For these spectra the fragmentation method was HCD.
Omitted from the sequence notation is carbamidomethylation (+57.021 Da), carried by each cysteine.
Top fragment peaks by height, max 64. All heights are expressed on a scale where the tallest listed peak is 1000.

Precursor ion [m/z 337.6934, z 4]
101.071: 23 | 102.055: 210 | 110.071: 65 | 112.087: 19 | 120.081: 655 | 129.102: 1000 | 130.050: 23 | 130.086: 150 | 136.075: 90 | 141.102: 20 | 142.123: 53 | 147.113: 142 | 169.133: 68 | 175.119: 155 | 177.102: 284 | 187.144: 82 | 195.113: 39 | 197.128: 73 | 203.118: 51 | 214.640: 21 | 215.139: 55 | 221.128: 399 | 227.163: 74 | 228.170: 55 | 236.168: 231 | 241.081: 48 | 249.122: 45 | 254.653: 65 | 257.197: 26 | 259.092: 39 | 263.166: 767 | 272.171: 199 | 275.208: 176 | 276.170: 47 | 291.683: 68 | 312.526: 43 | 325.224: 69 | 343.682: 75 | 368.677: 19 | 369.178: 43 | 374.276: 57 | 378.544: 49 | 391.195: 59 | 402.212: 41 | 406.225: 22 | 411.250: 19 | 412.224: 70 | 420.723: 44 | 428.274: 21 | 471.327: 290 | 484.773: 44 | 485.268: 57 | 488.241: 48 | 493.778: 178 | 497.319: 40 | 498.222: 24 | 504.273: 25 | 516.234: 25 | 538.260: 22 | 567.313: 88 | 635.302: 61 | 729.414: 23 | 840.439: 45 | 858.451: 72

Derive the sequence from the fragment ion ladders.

Precursor: m/z 337.6934; charge: 4+; neutral mass: 1346.744 Da.

y-ion series, C-terminus onward, starting at 19.018 (water plus a proton):
y1 147.113: +128.095 = K
y2 275.208: +128.095 = K
y3 374.276: +99.068 = V
y4 471.327: +97.051 = P
y6 729.414: +258.087 = a mass that would fit E + E
y7 858.451: +129.037 = E
From: last y ion; to: whole peptide (MH+); difference: 489.30 = unidentified residues

Partial sequence: <gap 489.30>E<gap 258.087>PVKK.

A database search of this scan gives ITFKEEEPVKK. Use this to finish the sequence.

489.30 Da is ITFK, whose residues add up to 489.295.
258.087 Da is EE, whose residues add up to 258.085.
The peptide's calculated mass is 1346.745 Da.

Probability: 99%
Ions assigned: 102.055 is imm. E | 120.081 is imm. F | 129.102 is y1-H2O | 130.086 is y1-NH3 | 147.113 is y1 | 187.144 is a2 | 197.128 is b2-H2O | 215.139 is b2 | 236.168 is y4++ | 257.197 is y2-H2O | 275.208 is y2 | 291.683 is y5-H2O++ | 325.224 is int PVK | 374.276 is y3 | 378.544 is y9+++ | 412.224 is y10+++ | 420.723 is y7-H2O++ | 471.327 is y4 | 484.773 is y8-H2O++ | 485.268 is y8-NH3++ | 493.778 is y8++ | 567.313 is y9++ | 729.414 is y6 | 840.439 is y7-H2O | 858.451 is y7